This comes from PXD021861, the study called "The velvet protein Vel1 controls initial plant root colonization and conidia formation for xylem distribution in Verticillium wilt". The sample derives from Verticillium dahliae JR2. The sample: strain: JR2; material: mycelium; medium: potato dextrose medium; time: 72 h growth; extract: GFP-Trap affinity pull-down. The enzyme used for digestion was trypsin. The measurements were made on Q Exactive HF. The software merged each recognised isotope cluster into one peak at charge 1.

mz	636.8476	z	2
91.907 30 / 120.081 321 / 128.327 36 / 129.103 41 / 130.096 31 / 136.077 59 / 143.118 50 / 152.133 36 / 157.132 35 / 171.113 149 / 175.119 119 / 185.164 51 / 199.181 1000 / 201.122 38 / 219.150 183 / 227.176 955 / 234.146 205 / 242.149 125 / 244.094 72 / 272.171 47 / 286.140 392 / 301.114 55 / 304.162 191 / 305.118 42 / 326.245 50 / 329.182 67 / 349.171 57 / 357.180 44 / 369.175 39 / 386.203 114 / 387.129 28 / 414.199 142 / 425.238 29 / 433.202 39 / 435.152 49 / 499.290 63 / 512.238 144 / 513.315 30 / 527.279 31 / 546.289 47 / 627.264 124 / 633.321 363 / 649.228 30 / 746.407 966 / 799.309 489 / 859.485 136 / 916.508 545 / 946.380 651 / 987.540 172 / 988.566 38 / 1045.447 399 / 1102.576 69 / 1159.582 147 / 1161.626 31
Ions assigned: y1 175.12, y2 304.16, y3 433.20, y4 546.29, y5 633.32, y6 746.41, y7 859.49, y8 916.51, y9 987.54, y10 1102.58, y11 1159.58, b2 171.11, b3 286.14, b4 357.18, b5 414.20, b6 527.28, a2 143.12, a4 329.18, a5 386.20, a6 499.29, internal AGI 242.15, internal GDA 244.09, internal GDAG 301.11
Putative peptide: LGDAGILSLEER
Estimated confidence: 90%
Lower-ranked matches: nothing close
Chemical formula: C54H93N15O20 | Theoretical neutral mass: 1271.6721 Da | Bonds covered: 11 of 11 | Source protein: Hsp90 chaperone protein kinase-targeting subunit (BJF96_g9157, A0AA44WBI4) | Neutral mass: 1271.681 Da | Order not shown by the fragments: none